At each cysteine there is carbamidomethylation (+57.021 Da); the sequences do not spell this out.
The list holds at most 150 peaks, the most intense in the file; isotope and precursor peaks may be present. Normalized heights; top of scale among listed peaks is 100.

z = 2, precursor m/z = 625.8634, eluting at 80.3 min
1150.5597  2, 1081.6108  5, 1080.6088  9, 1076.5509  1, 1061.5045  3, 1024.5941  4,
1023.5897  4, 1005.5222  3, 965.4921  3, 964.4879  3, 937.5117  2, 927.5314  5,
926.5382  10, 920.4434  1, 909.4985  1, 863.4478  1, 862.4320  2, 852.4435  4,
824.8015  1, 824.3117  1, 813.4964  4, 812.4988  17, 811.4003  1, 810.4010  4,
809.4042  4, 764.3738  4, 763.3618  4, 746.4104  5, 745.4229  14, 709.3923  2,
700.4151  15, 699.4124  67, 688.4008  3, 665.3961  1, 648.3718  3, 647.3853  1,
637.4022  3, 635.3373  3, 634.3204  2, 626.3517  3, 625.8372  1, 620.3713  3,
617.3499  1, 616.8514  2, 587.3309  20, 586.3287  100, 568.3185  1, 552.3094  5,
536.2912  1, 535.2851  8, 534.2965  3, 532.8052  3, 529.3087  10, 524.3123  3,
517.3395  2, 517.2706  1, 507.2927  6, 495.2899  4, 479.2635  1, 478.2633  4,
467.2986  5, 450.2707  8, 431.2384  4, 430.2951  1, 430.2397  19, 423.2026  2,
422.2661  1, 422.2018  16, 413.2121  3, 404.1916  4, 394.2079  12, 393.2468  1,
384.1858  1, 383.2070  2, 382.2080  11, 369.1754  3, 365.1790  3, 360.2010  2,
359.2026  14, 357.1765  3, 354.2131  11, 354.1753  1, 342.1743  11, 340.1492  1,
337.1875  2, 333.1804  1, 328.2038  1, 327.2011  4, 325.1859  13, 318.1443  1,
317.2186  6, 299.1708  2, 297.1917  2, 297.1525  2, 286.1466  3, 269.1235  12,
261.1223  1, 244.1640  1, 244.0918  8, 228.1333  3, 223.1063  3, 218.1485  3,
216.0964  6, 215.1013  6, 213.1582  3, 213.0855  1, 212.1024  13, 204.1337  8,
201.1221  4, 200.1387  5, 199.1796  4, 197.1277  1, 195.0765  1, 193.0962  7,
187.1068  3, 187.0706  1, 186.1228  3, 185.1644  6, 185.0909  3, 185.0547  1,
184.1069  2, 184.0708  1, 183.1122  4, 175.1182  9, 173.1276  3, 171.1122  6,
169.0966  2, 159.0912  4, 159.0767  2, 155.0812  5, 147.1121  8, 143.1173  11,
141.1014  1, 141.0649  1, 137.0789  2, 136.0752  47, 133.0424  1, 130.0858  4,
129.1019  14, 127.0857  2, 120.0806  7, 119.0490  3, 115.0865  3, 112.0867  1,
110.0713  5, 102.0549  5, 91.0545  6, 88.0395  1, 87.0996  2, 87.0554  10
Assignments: 87.0554: immonium N | 112.0867: immonium R-NH3 | 127.0857: GP-CO internal | 141.1014: AP-CO internal | 143.1173: a2 | 155.0812: GP internal | 169.0966: AP internal | 171.1122: b2 | 175.1182: y1 | 184.1069: PN-CO internal | 185.0909: PS internal | 200.1387: a3 | 212.1024: PN internal | 228.1333: b3 | 269.1235: GPN internal | 297.1917: a4 | 325.1859: b4 | 342.1743: y3-NH3 | 359.2026: y3 | 382.2080: LGPN internal | 413.2121: y4-NH3 | 422.2018: b5-NH3 | 423.2026: b5-NH3 isotope | 430.2397: y4 | 495.2899: PNLIG internal | 529.3087: y5 | 534.2965: b6-H2O | 535.2851: b6-NH3 | 536.2912: b6-NH3 isotope | 552.3094: b6 | 568.3185: y6-H2O | 586.3287: y6 | 587.3309: y6 isotope | 616.8514: p-H2O^2+ | 617.3499: p-H2O^2+ isotope | 637.4022: a7 | 647.3853: b7-H2O | 648.3718: b7-NH3 | 665.3961: b7 | 699.4124: y7 | 700.4151: y7 isotope | 812.4988: y8 | 813.4964: y8 isotope | 926.5382: y9 | 1023.5897: y10 | 1024.5941: y10 isotope | 1080.6088: y11 | 1081.6108: y11 isotope
Possible peptides:
- GLGPNLIGVAPSR: 0.99
Molecular formula: C55H95N17O16
Mass error: -1.6 ppm
Protein match: SLC25A33_36 (MEDL_47110, A0A8S3TXB3)
Organism: Mytilus edulis
Neutral mass: 1249.712 Da

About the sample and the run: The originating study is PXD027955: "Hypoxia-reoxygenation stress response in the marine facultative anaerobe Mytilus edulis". Species sampled: Mytilus edulis. Experimental condition: material: digestive gland mitochondria; extract: phosphoprotein enrichment; treatment: normoxic control. Enzyme used for proteolysis: trypsin. Mass spectrometer: Q Exactive.